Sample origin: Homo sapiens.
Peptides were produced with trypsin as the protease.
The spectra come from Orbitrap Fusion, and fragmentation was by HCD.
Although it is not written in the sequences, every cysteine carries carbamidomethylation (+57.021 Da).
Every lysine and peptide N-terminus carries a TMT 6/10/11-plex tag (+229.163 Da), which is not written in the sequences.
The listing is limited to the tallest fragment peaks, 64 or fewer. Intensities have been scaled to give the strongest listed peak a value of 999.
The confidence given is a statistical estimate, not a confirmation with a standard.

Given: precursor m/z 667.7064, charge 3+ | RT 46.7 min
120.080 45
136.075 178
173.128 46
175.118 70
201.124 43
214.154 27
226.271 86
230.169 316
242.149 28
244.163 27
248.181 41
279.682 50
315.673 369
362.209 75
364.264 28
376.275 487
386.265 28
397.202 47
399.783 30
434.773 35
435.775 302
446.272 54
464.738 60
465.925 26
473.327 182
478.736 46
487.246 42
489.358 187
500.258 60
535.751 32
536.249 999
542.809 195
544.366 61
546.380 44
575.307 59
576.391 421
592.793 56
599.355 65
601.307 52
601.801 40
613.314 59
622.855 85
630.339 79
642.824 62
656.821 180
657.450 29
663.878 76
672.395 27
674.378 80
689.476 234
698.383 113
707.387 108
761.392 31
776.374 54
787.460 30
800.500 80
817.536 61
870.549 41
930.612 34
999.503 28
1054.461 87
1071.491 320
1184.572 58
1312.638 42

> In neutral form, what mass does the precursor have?
2000.097 Da, found by subtracting 1.00728 from the m/z and multiplying the difference by 3.

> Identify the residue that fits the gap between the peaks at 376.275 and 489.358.
Here the gap is 113.083, a match for leucine or isoleucine (L/I) with its residue mass of 113.084.

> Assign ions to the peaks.
136.075 imm. Y, 173.128 internal-LS-CO, 201.124 internal-LS, 214.154 internal-IQ-CO, 230.169 tag ion, 242.149 internal-IQ, 315.673 b3++, 376.275 y1, 386.265 b1, 397.202 b4++, 478.736 b5++, 489.358 y2, 536.249 b6++, 576.391 y3, 592.793 b7++, 613.314 b3-NH3, 630.339 b3, 656.821 b8++, 689.476 y4, 776.374 b4-NH3, 800.500 y5-NH3, 817.536 y5, 930.612 y6, 1054.461 b6-NH3, 1071.491 b6, 1184.572 b7, 1312.638 b8

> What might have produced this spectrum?
- REDYYDIQLSIK (almost certain)